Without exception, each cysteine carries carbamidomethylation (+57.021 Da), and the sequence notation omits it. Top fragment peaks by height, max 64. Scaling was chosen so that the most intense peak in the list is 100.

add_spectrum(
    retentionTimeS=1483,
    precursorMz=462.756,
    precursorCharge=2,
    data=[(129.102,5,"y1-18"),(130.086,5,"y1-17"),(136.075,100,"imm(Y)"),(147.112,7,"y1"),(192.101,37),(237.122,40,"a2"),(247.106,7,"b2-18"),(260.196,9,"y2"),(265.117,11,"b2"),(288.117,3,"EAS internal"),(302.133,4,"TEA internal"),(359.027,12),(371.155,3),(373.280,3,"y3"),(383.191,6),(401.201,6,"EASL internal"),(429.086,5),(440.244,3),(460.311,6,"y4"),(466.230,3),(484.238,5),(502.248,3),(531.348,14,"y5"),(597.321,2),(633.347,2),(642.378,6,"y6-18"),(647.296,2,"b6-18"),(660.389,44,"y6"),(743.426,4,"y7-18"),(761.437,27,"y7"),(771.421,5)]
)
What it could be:
1. YTEASLIK, confident
Mods: none
Theoretical neutral mass: 923.4964 Da
Matched intensity: 78%
Cleavages seen: 7 of 7
From protein: DNA topoisomerase 1 (topA, A0R5D9)
Organism: Mycolicibacterium smegmatis

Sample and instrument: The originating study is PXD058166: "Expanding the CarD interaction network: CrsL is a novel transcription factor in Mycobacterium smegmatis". Sample source (organism): Mycolicibacterium smegmatis. The digesting enzyme was trypsin. Fragment spectra were generated by HCD and measured on Orbitrap Fusion Lumos.